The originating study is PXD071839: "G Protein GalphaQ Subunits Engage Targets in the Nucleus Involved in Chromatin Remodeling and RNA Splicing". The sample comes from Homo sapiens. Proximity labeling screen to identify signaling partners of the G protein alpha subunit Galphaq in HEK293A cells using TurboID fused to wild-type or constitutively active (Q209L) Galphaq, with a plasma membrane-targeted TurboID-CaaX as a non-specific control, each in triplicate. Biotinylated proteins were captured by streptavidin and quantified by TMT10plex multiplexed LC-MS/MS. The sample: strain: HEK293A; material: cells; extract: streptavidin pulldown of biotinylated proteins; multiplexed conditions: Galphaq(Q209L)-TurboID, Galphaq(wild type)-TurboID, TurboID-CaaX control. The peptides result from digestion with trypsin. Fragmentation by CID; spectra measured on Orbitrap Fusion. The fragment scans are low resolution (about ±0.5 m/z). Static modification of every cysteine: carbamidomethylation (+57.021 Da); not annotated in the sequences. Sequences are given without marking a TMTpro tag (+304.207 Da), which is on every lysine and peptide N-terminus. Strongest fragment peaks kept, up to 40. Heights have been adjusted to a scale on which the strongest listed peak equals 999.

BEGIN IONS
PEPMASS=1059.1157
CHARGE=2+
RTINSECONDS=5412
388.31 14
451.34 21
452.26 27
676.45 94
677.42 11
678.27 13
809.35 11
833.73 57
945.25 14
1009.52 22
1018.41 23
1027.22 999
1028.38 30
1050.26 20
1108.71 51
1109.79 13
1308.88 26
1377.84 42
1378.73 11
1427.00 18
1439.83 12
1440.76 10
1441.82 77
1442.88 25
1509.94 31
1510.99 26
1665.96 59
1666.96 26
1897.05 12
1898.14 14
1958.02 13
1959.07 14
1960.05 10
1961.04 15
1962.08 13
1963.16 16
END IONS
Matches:
1. M[+15.9949]PEMSIKPQK, probability 0.99
Cleavages seen: 5 of 9; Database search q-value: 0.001; Protein match: Neuroblast differentiation-associated protein AHNAK (AHNAK, Q09666); Residues: 1441-1450; Taxon: Homo sapiens; Measured neutral mass: 2116.217 Da
Interpreted peaks: 451.34 y1; 676.45 y3; 1108.71 y4; 1308.88 y6; 1665.96 y9; 833.73 y9++; 452.26 b1; 809.35 b4; 1009.52 b6; 1441.82 b7; 1666.96 b9; 1050.26 precursor-H2O++; 677.42 y3 isotope; 1109.79 y4 isotope; 1442.88 b7 isotope